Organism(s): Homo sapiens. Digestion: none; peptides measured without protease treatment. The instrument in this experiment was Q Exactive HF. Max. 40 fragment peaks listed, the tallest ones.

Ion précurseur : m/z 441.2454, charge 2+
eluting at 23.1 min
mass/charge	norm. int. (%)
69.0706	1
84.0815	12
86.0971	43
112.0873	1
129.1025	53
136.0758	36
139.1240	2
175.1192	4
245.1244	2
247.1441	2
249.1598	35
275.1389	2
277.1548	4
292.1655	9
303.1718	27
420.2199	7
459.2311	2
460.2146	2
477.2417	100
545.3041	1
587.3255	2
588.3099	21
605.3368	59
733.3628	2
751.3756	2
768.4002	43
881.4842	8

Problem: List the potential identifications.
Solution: IYKGGTSR (secure)

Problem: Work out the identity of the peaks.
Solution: imm(K-17) at 84.0815, imm(L/I) at 86.0971, imm(R-17) at 112.0873, imm(Y) at 136.0758, y1 at 175.1192, y2-17 at 245.1244, a2 at 249.1598, b2 at 277.1548, internal YK at 292.1655, y6^2 at 303.1718, y4 at 420.2199, y5-18 at 459.2311, y5-17 at 460.2146, y5 at 477.2417, y6-18 at 587.3255, y6-17 at 588.3099, y6 at 605.3368, y7-17 at 751.3756, y7 at 768.4002, p at 881.4842

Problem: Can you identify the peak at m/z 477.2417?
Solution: Ion y5 is the peak at m/z 477.2417: the last 5 residues (GGTSR), charge 1+.

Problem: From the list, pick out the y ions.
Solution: y1, y4, y5, y6 and y7.